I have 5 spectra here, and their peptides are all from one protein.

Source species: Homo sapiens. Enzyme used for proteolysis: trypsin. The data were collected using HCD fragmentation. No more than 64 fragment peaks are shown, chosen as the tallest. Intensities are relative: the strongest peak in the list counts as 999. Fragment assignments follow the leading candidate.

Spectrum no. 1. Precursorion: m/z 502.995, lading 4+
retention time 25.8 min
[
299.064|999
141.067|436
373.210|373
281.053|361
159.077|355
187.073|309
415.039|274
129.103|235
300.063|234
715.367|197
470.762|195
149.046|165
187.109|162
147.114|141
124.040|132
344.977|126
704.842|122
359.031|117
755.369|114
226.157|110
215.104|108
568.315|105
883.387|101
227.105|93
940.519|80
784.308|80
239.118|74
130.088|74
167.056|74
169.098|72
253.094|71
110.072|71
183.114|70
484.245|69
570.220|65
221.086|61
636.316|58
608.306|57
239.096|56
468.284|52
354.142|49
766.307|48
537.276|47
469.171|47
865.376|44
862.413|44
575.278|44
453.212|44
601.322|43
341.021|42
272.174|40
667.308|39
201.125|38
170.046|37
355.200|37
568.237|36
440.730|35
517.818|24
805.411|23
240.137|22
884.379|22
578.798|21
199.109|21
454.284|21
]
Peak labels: y1 = 147.114 | y3 = 373.210 | y3^2 = 187.109 | y5 = 601.322 | y6 = 715.367 | y8 = 940.519 | y8^2 = 470.762 | y10^2 = 578.798 | y11^2 = 636.316 | y12^2 = 704.842 | y13^2 = 755.369 | y15^2 = 862.413 | y15^3 = 575.278 | y16^3 = 608.306 | b2 = 187.073 | y1-H2O = 129.103 | y1-NH3 = 130.088 | y3-H2O = 355.200 | y4-H2O = 484.245 | a2 = 159.077 | int(THD) = 354.142 | int(DVTH) = 453.212 | int(HDSE) = 469.171 | int(PKNVE) = 568.315 | imm. H = 110.072
Candidate peptides:
1) GEVDVTHDSEPKNVEPEK: very strong, 99%

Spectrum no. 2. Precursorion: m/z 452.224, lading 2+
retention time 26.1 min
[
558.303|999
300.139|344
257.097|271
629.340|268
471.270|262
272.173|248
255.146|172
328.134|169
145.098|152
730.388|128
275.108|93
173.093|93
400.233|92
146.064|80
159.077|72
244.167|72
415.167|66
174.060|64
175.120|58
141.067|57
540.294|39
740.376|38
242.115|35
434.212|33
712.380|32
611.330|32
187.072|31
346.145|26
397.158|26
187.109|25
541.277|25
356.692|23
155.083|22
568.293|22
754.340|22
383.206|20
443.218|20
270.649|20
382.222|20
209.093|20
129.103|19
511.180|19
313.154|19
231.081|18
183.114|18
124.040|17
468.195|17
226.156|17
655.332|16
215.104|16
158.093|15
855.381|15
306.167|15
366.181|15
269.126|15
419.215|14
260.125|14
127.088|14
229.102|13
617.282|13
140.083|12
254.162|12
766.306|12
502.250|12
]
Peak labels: y1 = 175.120 | y2 = 272.173 | y3 = 400.233 | y4 = 471.270 | y5 = 558.303 | y6 = 629.340 | y7 = 730.388 | b1 = 174.060 | b2 = 275.108 | b3 = 346.145 | y1-NH3 = 158.093 | y2-H2O = 254.162 | y2-NH3 = 255.146 | y3-H2O = 382.222 | y3-NH3 = 383.206 | y5-H2O = 540.294 | y5-NH3 = 541.277 | y5-H2O^2 = 270.649 | y6-H2O = 611.330 | y6-H2O^2 = 306.167 | y7-H2O = 712.380 | y7-H2O^2 = 356.692 | b2-H2O = 257.097 | b3-H2O = 328.134 | b4-H2O = 415.167 | a1 = 146.064 | precursor-H2O^2 = 443.218 | int(AS-H2O) = 141.067 | int(TA-CO) = 145.098 | int(TA-H2O) = 155.083 | int(AS) = 159.077 | int(TA) = 173.093 | int(TAS-H2O) = 242.115 | int(TAS) = 260.125
Candidate peptides:
1) [Acetyl]-MTASAQPR: very strong, 99%

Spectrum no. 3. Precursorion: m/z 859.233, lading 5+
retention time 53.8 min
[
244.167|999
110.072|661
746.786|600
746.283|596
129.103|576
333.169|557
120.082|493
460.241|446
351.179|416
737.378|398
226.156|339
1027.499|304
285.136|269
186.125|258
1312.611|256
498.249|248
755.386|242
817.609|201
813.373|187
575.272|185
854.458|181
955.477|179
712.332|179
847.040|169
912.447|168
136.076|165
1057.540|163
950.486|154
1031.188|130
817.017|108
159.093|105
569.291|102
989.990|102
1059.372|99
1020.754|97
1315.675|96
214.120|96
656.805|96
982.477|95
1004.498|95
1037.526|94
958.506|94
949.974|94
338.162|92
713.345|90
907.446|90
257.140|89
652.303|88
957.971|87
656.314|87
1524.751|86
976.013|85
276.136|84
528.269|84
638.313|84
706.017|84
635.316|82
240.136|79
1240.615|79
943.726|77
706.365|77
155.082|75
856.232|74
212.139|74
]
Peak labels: y2 = 244.167 | y4 = 460.241 | y5 = 575.272 | y6 = 712.332 | y7 = 813.373 | y8 = 912.447 | y12 = 1312.611 | y12^2 = 656.805 | y16^2 = 907.446 | y17^2 = 957.971 | b2 = 214.120 | b3 = 351.179 | b4 = 498.249 | b5 = 569.291 | b6 = 656.314 | b7 = 755.386 | b8 = 854.458 | b10^2 = 528.269 | b12 = 1315.675 | b17^2 = 989.990 | b18^3 = 706.017 | y1-H2O = 129.103 | y2-H2O = 226.156 | b3-H2O = 333.169 | b5-H2O^2 = 276.136 | b6-H2O = 638.313 | b7-H2O = 737.378 | b9-H2O = 950.486 | b10-H2O = 1037.526 | a2 = 186.125 | int(HF-CO) = 257.140 | int(HF) = 285.136 | imm. H = 110.072 | imm. F = 120.082 | imm. Y = 136.076
Candidate peptides:
1) NVHFASVVNSFIEKENYHYVTILM[Oxidation]KGEVDVTHDSEPK: very strong, 99%

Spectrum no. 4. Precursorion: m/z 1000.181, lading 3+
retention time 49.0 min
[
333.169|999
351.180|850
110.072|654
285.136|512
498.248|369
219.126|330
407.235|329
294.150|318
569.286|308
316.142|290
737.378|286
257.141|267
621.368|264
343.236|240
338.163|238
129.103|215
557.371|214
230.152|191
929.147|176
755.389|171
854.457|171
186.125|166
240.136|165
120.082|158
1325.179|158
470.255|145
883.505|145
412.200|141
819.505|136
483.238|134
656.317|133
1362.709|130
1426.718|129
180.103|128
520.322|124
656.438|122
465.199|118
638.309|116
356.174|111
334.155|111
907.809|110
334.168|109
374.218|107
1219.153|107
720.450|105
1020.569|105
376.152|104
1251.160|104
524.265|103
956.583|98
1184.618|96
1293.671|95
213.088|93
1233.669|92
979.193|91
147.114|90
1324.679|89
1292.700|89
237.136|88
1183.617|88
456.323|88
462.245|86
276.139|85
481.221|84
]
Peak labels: y1 = 147.114 | y2 = 294.150 | y3 = 407.235 | y4 = 520.322 | y5 = 621.368 | y7 = 883.505 | y8 = 1020.569 | y9 = 1183.617 | y11 = 1426.718 | y21^2 = 1251.160 | y22^2 = 1324.679 | y23^3 = 929.147 | b3 = 351.180 | b4 = 498.248 | b5 = 569.286 | b6 = 656.317 | b7 = 755.389 | b8 = 854.457 | y1-H2O = 129.103 | y2-CH4SO = 230.152 | y3-CH4SO = 343.236 | y4-CH4SO = 456.323 | y5-CH4SO = 557.371 | y6-CH4SO = 656.438 | y7-CH4SO = 819.505 | y10-CH4SO = 1233.669 | y11-CH4SO = 1362.709 | y21-CH4SO^2 = 1219.153 | b3-H2O = 333.169 | b3-NH3 = 334.155 | b4-NH3 = 481.221 | b5-H2O^2 = 276.139 | b6-H2O = 638.309 | b7-H2O = 737.378 | a2 = 186.125 | a4 = 470.255 | int(VH) = 237.136 | int(HF-CO) = 257.141 | int(HF) = 285.136 | int(HFA) = 356.174 | imm. H = 110.072 | imm. F = 120.082 | y9+i = 1184.618 | y22^2+i = 1325.179
Candidate peptides:
1) NVHFASVVNSFIEKENYHYVTILM[Oxidation]K: very strong, 99%

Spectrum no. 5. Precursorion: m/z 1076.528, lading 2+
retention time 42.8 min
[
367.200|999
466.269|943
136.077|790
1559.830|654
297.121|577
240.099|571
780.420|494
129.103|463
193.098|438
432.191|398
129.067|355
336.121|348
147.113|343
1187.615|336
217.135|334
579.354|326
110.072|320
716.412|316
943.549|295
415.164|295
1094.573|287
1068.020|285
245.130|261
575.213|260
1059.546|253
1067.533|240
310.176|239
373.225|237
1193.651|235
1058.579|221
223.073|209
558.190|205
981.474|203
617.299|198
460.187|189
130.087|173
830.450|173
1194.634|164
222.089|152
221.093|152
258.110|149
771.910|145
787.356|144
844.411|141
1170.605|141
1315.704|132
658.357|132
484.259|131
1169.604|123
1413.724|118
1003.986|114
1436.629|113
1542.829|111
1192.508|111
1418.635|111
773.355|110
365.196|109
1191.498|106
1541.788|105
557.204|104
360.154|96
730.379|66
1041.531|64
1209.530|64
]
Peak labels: y1 = 147.113 | y2 = 310.176 | y3 = 367.200 | y4 = 466.269 | y5 = 579.354 | y6 = 716.412 | y7 = 830.450 | y8 = 943.549 | y9 = 1058.579 | y10 = 1187.615 | y11 = 1315.704 | y11^2 = 658.357 | y13 = 1559.830 | y13^2 = 780.420 | b2 = 258.110 | b12 = 1436.629 | b13^2 = 787.356 | y1-H2O = 129.103 | y1-NH3 = 130.087 | y9-NH3 = 1041.531 | y10-H2O = 1169.604 | y13-NH3^2 = 771.910 | b2-H2O = 240.099 | b3-H2O = 297.121 | b4-H2O = 460.187 | b5-H2O = 575.213 | b10-H2O = 1191.498 | b12-H2O = 1418.635 | precursor-H2O^2 = 1067.533 | precursor-NH3^2 = 1068.020 | int(GY-CO) = 193.098 | int(PF-CO) = 217.135 | int(GY) = 221.093 | int(PF) = 245.130 | int(GYD) = 336.121 | int(DPF) = 360.154 | int(LNH) = 365.196 | int(PFK) = 373.225 | int(PFKED) = 617.299 | int(PFKEDL) = 730.379 | imm. H = 110.072 | imm. Y = 136.077 | y10-H2O+i = 1170.605 | b10-H2O+i = 1192.508
Candidate peptides:
1) EQGYDPFKEDLNHLVGYK: very strong, 99%

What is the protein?
Nucleotide triphosphate diphosphatase NUDT15 (NUDT15, Q9NV35).

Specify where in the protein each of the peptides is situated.
MTASAQPR (1-8), NVHFASVVNSFIEKENYHYVTILMK (74-98), NVHFASVVNSFIEKENYHYVTILMKGEVDVTHDSEPK (74-110), GEVDVTHDSEPKNVEPEK (99-116), EQGYDPFKEDLNHLVGYK (143-160).

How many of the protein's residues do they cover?
69 of the 164 residues, or 42%.